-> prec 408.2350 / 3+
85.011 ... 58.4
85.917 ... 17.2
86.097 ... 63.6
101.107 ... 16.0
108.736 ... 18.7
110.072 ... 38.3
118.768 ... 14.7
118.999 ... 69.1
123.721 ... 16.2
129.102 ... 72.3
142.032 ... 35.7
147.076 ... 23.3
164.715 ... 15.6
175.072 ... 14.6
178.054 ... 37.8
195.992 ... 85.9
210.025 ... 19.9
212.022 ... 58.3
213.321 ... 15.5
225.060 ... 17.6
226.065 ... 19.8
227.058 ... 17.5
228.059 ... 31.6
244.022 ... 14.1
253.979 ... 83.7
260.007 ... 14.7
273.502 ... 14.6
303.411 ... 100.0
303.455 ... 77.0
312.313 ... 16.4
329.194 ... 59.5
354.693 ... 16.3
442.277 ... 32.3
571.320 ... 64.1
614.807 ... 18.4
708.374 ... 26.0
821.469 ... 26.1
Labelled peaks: 86.097 immonium L/I; 101.107 immonium K; 110.072 immonium H; 147.076 a2; 175.072 b2; 329.194 y3; 354.693 y6(2+); 442.277 y4; 571.320 y5; 708.374 y6; 821.469 y7
Likeliest peptide: SSVKLHEIGPR
Confidence: 0.99
Alternative assignments: -
PTMs: none
Precursor mass error: +0.2 ppm
Share of listed intensity explained: 28%
Cleavages seen: 6 of 10
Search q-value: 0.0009
Protein match: Brix domain-containing protein (Dvir\GJ23500, B4LWU8)
Protein's organism: Drosophila virilis
Measured neutral mass: 1221.683 Da
Residues the ladder does not order: V3-K4, G9-R11

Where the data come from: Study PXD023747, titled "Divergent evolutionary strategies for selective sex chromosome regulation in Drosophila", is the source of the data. The sample was sourced from Drosophila virilis. Digestion enzyme: trypsin. The spectra come from Q Exactive HF, and fragmentation was by HCD.